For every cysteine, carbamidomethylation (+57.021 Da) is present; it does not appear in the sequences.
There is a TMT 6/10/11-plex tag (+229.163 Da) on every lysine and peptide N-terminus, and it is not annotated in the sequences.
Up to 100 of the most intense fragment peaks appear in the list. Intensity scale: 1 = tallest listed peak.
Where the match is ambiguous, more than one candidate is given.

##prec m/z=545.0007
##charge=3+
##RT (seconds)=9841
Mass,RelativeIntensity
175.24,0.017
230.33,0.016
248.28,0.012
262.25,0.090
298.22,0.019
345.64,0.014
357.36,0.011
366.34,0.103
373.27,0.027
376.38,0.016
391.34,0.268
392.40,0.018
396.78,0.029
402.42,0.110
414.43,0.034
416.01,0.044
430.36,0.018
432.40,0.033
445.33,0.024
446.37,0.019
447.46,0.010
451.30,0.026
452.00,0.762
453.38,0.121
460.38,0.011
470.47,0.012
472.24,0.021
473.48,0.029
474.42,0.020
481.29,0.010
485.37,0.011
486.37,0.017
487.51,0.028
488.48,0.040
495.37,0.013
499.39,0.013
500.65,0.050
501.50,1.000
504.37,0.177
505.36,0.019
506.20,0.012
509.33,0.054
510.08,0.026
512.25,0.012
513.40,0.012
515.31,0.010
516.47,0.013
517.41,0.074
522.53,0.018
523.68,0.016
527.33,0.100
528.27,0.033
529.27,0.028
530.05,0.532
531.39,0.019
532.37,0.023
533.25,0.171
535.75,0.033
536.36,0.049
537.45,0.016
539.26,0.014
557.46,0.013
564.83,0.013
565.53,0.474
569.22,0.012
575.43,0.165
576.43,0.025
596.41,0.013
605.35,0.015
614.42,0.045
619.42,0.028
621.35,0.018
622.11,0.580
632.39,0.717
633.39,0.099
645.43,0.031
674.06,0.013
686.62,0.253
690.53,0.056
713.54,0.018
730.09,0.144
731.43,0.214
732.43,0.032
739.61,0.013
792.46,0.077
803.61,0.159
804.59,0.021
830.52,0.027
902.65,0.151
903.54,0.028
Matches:
1. YLIALVVGALESR, confident, 99%
Modifications: only the fixed ones; Chemical formula: C73[13C]4H130N17[15N]O20; Error: -0.6 ppm; Explained intensity: 80%; From protein: Leukotriene A-4 hydrolase (LTA4H, P09960); Location: 201-213; Taxon: Homo sapiens; Termini: one end was not made by the enzyme
What each peak is:
501.50  b7^2+
452.00  b6^2+
632.39  y6
622.11  b10^2+
530.05  b8^2+
565.53  b9^2+
391.34  y3
686.62  b11^2+
731.43  y7
504.37  y4
575.43  y5
803.61  b5
902.65  b6
730.09  b12^2+
402.42  b5^2+
366.34  y7^2+
633.39  y6 13C
262.25  y2
690.53  b4
614.42  y6-18
416.01  y8^2+
488.48  b2-18
732.43  y7 13C
619.42  b3
903.54  b6 13C
830.52  y8
373.27  y3-18
576.43  y5 13C
804.59  b5 13C
505.36  y4 13C
392.40  y3 13C

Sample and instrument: This sample is of Homo sapiens origin. Peptides were generated by digestion with trypsin. The fragmentation method was CID, and the measurements were made on Orbitrap Fusion Lumos. Fragments were measured at unit resolution, so match them within 0.5 m/z.